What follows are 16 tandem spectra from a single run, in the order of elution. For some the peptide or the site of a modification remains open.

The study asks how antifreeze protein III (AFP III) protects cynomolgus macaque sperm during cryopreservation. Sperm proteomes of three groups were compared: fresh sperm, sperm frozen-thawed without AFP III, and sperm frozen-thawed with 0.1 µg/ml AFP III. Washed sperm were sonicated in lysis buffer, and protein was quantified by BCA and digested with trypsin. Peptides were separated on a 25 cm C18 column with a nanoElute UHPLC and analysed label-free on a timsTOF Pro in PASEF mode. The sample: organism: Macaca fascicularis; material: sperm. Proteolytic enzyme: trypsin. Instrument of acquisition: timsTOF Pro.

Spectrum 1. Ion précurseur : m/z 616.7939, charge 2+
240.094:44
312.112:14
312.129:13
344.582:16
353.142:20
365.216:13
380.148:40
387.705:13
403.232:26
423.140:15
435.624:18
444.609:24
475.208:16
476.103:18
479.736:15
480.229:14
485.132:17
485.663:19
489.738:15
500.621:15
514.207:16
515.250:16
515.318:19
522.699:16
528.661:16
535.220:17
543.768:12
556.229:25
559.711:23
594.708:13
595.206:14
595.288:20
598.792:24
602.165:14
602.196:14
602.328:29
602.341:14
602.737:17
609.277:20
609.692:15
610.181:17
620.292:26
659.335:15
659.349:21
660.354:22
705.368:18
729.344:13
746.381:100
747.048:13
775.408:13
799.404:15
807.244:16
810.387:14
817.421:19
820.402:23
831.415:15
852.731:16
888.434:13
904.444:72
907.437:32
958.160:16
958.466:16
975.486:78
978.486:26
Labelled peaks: {"240.094": "b2-H2O", "312.112": "b3-NH3", "403.232": "y3", "479.736": "y10-NH3++", "543.768": "y11-NH3++", "556.229": "b6-H2O", "602.341": "y5", "659.349": "y6", "729.344": "y7-NH3", "746.381": "y7", "799.404": "y8-H2O", "817.421": "y8", "904.444": "y9", "958.466": "y10-NH3", "975.486": "y10"}
Best hit: EQASASGAQK[Carbamyl]GR (0.90)
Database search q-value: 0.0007 | Residues the ladder does not order: E1-Q2, A8-Q9, K10-R12

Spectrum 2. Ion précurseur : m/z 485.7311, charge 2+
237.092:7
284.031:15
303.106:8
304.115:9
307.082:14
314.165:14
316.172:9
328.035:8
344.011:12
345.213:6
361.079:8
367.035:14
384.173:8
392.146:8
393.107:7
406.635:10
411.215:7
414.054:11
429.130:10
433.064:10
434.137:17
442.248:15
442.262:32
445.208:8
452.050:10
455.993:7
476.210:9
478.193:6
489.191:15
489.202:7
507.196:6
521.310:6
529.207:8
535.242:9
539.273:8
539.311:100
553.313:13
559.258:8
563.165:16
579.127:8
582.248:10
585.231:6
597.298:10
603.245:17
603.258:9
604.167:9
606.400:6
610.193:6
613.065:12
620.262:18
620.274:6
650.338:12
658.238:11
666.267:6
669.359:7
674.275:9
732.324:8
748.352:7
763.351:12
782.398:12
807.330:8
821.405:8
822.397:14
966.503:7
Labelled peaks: {"303.106": "b3", "345.213": "y3", "411.215": "y8-H2O++", "442.262": "y4", "521.310": "y5-H2O", "529.207": "b5", "539.311": "y5", "650.338": "y6-H2O", "782.398": "y7", "807.330": "b8-NH3", "821.405": "y8-H2O", "822.397": "y8-NH3"}
Best hit: MGNEPPPTK (0.98)
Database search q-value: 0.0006 | Residues the ladder does not order: M1-G2, P7-K9

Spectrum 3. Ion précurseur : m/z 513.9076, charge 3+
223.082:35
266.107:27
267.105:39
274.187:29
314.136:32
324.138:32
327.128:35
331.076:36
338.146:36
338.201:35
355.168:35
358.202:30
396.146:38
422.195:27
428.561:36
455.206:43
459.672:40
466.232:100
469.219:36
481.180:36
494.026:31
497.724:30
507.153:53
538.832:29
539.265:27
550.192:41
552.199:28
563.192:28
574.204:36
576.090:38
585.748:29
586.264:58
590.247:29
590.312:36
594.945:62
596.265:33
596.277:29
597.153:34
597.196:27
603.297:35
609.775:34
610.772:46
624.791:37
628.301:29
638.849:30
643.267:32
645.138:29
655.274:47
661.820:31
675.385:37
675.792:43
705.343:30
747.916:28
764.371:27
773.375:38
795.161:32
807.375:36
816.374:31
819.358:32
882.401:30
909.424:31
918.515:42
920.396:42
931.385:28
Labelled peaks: -
Best hit: unidentified

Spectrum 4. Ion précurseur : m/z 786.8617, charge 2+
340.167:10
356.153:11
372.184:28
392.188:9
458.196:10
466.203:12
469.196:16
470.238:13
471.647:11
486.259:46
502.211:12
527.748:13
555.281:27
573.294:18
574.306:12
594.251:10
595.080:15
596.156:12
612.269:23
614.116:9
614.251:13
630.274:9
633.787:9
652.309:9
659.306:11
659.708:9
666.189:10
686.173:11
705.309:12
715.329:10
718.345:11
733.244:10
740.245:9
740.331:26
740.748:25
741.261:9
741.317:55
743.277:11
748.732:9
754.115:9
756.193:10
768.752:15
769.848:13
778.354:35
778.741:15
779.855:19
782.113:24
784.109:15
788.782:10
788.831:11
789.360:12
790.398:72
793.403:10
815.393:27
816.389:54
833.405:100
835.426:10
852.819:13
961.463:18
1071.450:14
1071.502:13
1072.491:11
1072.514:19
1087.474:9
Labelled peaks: -
Best hit: unassigned

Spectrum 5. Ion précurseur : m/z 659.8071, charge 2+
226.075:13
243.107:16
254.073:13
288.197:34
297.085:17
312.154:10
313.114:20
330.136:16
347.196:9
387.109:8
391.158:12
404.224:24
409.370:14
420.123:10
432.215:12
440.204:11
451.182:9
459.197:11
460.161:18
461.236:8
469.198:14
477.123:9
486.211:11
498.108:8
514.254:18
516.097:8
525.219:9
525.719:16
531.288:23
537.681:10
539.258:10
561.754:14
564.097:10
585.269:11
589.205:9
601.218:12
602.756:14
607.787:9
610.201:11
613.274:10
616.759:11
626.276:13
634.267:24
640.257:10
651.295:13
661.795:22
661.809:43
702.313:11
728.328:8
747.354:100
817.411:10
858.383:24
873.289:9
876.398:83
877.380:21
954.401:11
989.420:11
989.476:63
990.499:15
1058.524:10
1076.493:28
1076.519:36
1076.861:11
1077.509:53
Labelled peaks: {"243.107": "b2", "288.197": "y2", "313.114": "b3-NH3", "330.136": "b3", "460.161": "internal-SEQD", "514.254": "y4-NH3", "531.288": "y4", "651.295": "precursor-NH3++", "747.354": "y6", "858.383": "y7-H2O", "876.398": "y7", "989.476": "y8", "1058.524": "y9-H2O", "1076.519": "y9"}
Best hit: NQSLESEQDLR (0.99)
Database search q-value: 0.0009 | Residues the ladder does not order: N1-Q2, S6-E7, Q8-D9, L10-R11

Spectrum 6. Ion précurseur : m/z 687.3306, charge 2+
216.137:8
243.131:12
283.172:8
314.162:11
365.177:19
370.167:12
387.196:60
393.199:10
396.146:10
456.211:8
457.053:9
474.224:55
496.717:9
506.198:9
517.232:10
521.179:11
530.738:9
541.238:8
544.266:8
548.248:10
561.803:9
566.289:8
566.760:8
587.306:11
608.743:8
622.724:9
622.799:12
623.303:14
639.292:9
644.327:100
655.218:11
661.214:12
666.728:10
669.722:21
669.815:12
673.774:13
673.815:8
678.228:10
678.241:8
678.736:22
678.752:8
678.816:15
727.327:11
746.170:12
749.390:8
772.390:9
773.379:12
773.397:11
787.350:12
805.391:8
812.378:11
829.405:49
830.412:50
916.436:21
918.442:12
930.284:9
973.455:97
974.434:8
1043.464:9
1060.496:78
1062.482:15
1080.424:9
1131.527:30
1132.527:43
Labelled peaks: {"243.131": "b2", "314.162": "b3", "370.167": "y3-NH3", "387.196": "y3", "456.211": "y4-H2O", "474.224": "y4", "587.306": "y5", "622.799": "y13++", "623.303": "y13++ isotope", "644.327": "y6", "678.816": "precursor-NH3++", "772.390": "y7", "787.350": "b9", "812.378": "y8-NH3", "829.405": "y8", "830.412": "y8 isotope", "916.436": "y9", "973.455": "y10", "1043.464": "y11-NH3", "1060.496": "y11", "1131.527": "y12"}
Best hit: ELASGSGQGLSPDR (0.99)
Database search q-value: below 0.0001 | Residues the ladder does not order: P12-R14

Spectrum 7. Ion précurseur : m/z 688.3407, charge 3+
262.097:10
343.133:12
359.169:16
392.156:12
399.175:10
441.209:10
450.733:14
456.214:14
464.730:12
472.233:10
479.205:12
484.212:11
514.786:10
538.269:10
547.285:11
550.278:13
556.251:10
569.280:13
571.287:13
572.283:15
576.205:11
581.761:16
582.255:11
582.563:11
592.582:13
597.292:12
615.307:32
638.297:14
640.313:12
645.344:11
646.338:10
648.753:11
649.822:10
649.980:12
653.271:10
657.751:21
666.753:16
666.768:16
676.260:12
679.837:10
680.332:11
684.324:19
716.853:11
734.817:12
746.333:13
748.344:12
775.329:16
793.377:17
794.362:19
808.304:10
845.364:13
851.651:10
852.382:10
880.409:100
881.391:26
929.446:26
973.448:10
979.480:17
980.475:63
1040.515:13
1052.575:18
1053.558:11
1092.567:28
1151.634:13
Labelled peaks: {"538.269": "y10-NH3++", "597.292": "b5-H2O", "615.307": "b5", "775.329": "b6", "793.377": "y7", "880.409": "y8", "979.480": "y9", "1092.567": "y10"}
Best hit: [Carbamyl]-VQDKTC[Carbamidomethyl]PVIVSSTAHYSK (0.30); VQDK[Carbamyl]TC[Carbamidomethyl]PVIVSSTAHYSK (0.05)

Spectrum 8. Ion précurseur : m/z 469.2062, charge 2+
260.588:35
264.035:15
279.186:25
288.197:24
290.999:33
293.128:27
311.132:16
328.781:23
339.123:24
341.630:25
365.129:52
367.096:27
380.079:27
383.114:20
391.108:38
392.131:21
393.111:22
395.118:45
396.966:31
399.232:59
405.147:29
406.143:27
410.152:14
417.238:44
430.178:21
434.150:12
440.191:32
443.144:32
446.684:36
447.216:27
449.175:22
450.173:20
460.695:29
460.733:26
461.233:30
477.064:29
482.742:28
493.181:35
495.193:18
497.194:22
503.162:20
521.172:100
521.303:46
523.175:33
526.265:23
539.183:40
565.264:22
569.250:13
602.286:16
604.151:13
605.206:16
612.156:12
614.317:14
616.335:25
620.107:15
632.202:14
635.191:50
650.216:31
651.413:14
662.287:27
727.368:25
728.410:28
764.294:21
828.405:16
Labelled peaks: -
Best hit: unknown

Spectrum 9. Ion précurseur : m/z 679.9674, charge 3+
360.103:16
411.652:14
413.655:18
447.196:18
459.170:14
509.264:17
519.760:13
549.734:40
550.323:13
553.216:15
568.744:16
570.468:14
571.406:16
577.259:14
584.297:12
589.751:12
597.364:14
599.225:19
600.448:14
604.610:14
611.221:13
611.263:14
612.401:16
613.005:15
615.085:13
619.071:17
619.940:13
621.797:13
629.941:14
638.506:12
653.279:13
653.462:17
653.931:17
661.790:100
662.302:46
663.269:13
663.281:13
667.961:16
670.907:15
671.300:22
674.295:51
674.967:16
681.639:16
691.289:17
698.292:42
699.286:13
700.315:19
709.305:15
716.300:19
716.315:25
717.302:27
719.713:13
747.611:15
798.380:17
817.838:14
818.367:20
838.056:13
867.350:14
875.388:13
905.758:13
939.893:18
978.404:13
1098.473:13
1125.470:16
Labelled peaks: -
Best hit: no reliable match

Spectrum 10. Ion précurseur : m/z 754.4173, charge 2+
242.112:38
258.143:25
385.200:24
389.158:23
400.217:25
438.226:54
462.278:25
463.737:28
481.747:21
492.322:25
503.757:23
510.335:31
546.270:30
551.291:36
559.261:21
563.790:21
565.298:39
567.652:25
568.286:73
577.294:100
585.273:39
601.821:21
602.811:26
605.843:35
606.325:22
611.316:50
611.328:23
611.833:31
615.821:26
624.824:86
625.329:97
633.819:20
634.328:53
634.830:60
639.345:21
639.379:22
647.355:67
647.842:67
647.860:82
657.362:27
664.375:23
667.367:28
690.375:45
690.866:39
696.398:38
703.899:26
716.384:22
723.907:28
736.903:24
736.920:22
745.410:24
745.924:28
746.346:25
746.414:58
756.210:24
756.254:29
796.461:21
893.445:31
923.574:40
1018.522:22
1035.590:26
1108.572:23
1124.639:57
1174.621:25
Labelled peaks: {"242.112": "internal-T[Dehydrated]SA", "385.200": "b4", "438.226": "b5-H2O", "462.278": "y8++", "492.322": "y4-H2O", "510.335": "y4", "568.286": "b11++", "585.273": "b6", "605.843": "y11++", "615.821": "b12-H2O++", "624.824": "b12++", "625.329": "b12++ isotope", "639.379": "y5", "647.355": "y12++", "647.860": "y12++ isotope", "696.398": "y6", "703.899": "y13++", "745.410": "precursor-H2O++", "923.574": "y8", "1035.590": "y9-NH3"}
Best hit: TLT[Dehydrated]SAEKVGEHILK (0.75); TLTS[Dehydrated]AEKVGEHILK (0.10)

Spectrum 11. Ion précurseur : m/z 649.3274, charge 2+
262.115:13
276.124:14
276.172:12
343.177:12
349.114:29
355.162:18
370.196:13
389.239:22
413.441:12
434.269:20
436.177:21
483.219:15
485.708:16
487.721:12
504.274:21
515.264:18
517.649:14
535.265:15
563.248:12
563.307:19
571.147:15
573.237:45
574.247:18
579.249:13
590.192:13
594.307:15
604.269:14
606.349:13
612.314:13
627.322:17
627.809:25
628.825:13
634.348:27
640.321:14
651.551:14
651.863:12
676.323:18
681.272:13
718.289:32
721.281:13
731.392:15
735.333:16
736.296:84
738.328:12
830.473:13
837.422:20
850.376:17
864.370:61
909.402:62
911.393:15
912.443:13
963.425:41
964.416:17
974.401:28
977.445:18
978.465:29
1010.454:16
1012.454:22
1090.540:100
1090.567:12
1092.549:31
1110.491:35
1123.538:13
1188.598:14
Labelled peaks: -
Best hit: unidentified

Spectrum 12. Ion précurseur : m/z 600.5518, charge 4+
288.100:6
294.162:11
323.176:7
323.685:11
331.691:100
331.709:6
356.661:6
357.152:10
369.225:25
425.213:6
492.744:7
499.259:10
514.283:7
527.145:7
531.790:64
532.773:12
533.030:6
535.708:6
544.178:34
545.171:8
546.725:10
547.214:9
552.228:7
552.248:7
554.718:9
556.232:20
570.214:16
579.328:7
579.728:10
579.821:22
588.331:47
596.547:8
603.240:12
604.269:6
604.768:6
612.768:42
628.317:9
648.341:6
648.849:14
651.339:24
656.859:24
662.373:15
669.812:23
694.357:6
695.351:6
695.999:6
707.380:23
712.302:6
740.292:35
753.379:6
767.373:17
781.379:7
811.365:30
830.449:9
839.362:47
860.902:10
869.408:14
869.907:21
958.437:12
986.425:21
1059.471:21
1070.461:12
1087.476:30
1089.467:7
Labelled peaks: {"294.162": "internal-HR", "323.176": "y5-NH3++", "331.691": "y5++", "369.225": "y3", "499.259": "internal-FTHL", "527.145": "b4-NH3", "531.790": "y9++", "544.178": "b4", "579.328": "y10-H2O++", "579.821": "y10-NH3++", "588.331": "y10++", "604.269": "b10-NH3++", "604.768": "b10-NH3++ isotope", "612.768": "b10++", "648.341": "y11-NH3++", "656.859": "y11++", "662.373": "y5", "707.380": "y12++", "712.302": "a6", "740.292": "b6", "767.373": "b13-H2O++", "811.365": "a7", "830.449": "y14++", "839.362": "b7", "860.902": "b15-NH3++", "869.408": "b15++", "869.907": "b15++ isotope", "958.437": "a8", "986.425": "b8", "1070.461": "b9-NH3", "1087.476": "b9"}
Best hit: C[Pyro-carbamidomethyl]EDRPVVFTHLLTADHRPPR (0.35)

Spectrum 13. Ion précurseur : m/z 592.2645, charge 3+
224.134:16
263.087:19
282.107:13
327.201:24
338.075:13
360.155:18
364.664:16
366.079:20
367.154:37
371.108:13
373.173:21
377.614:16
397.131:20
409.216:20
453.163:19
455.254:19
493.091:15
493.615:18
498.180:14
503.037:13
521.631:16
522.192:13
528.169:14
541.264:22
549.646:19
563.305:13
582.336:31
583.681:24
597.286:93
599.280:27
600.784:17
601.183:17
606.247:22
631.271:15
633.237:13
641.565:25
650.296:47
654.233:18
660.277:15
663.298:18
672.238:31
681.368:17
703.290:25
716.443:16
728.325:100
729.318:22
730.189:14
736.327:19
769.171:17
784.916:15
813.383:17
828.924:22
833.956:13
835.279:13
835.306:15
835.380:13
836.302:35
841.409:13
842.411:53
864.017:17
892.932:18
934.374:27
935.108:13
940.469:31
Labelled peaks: {"364.664": "y6++", "597.286": "y5", "600.784": "y10-H2O++", "654.233": "b7-H2O", "672.238": "b7", "728.325": "y6", "736.327": "y13++", "835.306": "b8", "835.380": "y15-H2O++", "841.409": "y7", "934.374": "b9", "940.469": "y8"}
Best hit: SSEN[Ammonia-loss]GVDYVIMGMPHR (0.35)

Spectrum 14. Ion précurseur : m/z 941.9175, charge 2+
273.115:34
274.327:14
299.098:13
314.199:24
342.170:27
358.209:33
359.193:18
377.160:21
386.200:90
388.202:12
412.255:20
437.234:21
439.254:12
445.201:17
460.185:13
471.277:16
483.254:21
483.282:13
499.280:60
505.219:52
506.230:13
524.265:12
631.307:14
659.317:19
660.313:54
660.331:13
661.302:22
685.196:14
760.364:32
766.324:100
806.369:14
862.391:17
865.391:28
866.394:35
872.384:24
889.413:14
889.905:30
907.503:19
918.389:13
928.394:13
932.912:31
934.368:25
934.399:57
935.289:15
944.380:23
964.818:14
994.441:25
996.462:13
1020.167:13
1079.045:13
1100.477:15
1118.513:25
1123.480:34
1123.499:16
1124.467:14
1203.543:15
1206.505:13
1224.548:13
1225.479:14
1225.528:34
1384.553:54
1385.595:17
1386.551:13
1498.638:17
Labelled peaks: {"273.115": "b3", "377.160": "y3", "386.200": "b4", "412.255": "internal-ANLL", "499.280": "b5", "505.219": "y4", "659.317": "b6", "760.364": "b7", "766.324": "y6", "865.391": "y7", "872.384": "b8-NH3", "889.413": "b8", "889.905": "y15-NH3++", "932.912": "precursor-H2O++", "994.441": "y8", "1100.477": "b10-NH3", "1123.499": "y9", "1206.505": "y10-H2O", "1224.548": "y10", "1384.553": "y11"}
Best hit: SANLLC[Carbamidomethyl]TEEVNFQN[Deamidated]DK (0.65); SANLLC[Carbamidomethyl]TEEVNFQ[Deamidated]NDK (0.05)

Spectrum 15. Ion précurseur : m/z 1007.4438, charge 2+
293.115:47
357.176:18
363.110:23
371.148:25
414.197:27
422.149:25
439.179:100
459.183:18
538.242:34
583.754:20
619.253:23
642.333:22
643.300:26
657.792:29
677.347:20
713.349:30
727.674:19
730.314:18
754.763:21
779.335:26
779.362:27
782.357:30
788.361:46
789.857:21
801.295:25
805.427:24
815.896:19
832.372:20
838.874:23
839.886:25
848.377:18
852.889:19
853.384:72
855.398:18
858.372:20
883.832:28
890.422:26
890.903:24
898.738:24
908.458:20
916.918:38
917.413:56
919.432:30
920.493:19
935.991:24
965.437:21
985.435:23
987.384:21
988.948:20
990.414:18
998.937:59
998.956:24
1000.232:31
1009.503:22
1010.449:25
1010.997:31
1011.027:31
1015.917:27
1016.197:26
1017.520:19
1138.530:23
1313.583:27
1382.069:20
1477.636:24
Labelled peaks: {"293.115": "y2-NH3", "357.176": "internal-VEQ", "422.149": "y3-NH3", "439.179": "y3", "538.242": "y4", "583.754": "b10++", "677.347": "b6", "730.314": "b12-NH3++", "779.362": "b13-H2O++", "788.361": "b13++", "805.427": "b7", "848.377": "y6", "852.889": "b14++", "916.918": "b15++", "917.413": "b15++ isotope", "965.437": "b8", "998.937": "precursor-NH3++", "1313.583": "b11"}
Best hit: LHLSPEQC[Carbamidomethyl]SNFYVEQY (0.99)
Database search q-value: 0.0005 | Residues the ladder does not order: L1-E6, S9-N10

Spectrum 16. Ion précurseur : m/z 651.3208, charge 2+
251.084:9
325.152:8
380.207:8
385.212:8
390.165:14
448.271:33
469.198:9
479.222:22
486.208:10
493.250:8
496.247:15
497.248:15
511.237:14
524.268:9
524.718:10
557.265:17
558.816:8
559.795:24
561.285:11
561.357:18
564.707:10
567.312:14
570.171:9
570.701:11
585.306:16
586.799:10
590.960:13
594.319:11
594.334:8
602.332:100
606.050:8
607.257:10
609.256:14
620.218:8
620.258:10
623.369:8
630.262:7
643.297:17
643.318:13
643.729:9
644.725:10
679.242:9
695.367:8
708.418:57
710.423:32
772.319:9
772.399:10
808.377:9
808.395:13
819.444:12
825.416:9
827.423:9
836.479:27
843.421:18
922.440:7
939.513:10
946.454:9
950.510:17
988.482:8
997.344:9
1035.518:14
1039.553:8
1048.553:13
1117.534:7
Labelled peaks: {"448.271": "y4", "496.247": "b5-H3PO4", "561.357": "y5", "602.332": "precursor-H3PO4++", "643.318": "b6-H3PO4", "708.418": "y6", "819.444": "y7-NH3", "836.479": "y7", "843.421": "b8-H3PO4", "950.510": "y8", "1117.534": "y9"}
Best hit: ALS[Phospho]NQFISITK (0.80); ALS[Phospho]NQFISLTK (0.15)